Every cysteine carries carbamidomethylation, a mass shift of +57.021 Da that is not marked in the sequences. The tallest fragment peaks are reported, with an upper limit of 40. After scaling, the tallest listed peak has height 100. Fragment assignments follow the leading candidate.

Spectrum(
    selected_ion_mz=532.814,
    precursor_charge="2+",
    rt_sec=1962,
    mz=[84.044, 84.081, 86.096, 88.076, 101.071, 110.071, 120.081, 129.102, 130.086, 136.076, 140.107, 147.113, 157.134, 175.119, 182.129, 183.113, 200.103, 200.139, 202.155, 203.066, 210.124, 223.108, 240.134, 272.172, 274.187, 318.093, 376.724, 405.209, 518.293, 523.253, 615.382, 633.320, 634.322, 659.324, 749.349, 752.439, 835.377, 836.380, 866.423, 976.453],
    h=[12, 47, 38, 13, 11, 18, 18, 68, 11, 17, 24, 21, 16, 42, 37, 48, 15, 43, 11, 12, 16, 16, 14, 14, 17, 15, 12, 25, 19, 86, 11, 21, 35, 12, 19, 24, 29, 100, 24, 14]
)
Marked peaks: 175.119 -> y1+ +R, 274.187 -> y2+ +V, 615.382 -> y5+ +LVE, 752.439 -> y6+ +H, 376.724 -> y6++, 157.134 -> a1+, 84.044 -> immonium E-H2O, 86.096 -> immonium L/I, 101.071 -> immonium Q, 110.071 -> immonium H
Candidates:
  K[+56.0262]QHLVEVR (prob. 40%)
Observed mass: 1063.613 Da

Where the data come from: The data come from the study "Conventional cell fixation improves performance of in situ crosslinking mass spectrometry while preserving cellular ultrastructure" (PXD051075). The study covers Escherichia coli and Homo sapiens. The sample: strain: A549; material: cells; treatment: 4% formaldehyde fixation; dose: 1 mM labeling reagent; time: 30 min labeling; medium: Ham's F-12K with 10% FBS. Digest: trypsin. Spectra from Orbitrap Eclipse, fragmentation method HCD.